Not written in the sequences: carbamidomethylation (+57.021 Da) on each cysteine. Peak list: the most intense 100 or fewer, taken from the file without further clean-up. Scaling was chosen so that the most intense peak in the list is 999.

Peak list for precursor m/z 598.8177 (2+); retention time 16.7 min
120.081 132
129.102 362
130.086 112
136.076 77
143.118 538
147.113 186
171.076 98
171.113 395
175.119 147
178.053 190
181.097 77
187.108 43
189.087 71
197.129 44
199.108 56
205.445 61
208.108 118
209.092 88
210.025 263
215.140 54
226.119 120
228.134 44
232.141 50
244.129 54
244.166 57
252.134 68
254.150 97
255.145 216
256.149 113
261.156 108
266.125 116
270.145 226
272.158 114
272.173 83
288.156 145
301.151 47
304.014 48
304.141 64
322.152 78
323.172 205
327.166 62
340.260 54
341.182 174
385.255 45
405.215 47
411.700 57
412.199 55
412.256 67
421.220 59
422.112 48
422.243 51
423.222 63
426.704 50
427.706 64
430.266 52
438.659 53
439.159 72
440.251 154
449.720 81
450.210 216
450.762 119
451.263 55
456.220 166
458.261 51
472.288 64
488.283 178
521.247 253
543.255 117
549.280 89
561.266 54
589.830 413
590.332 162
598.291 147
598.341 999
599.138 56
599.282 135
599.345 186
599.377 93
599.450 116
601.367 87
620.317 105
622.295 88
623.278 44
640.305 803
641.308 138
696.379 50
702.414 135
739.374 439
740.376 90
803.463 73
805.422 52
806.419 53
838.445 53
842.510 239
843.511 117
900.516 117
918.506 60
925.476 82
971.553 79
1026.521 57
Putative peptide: GITSVVPSHQAT
Estimated probability: 0.99
Elemental formula: C51H85N15O18
Precursor mass error: +1.0 ppm
Share of listed intensity explained: 37%
Bonds covered: 7 of 11
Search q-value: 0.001
Protein match: Ketimine reductase mu-crystallin (CRYM, Q14894)
Organism: Homo sapiens
Precursor neutral mass: 1195.621 Da
Peptide ends: one end was not made by the enzyme
Assigned peaks:
143.118,a2
171.113,b2
244.166,a3
254.150,b3-H2O
270.145,internal-TSV-H2O
272.158,b3
288.156,internal-TSV
301.151,y3-H2O
304.141,internal-PSH-H2O
322.152,internal-PSH
341.182,b4-H2O
421.220,internal-VPSH
430.266,a5
440.251,b5-H2O
450.210,internal-PSHQ
456.220,y4
458.261,b5
521.247,internal-PSHQA
543.255,y5
622.295,y6-H2O
623.278,y6-NH3
640.305,y6
641.308,y6 iso1
739.374,y7
740.376,y7 iso1
838.445,y8
925.476,y9
1026.521,y10

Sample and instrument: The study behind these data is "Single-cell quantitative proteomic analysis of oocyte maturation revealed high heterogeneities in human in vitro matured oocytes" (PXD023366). Sample organism: Homo sapiens. Recorded for this sample: material: oocyte (single cell); time: germinal vesicle stage; treatment: none (immature). Proteolysis: trypsin. The mass spectrometer used was Q Exactive HF, with HCD as the fragmentation method.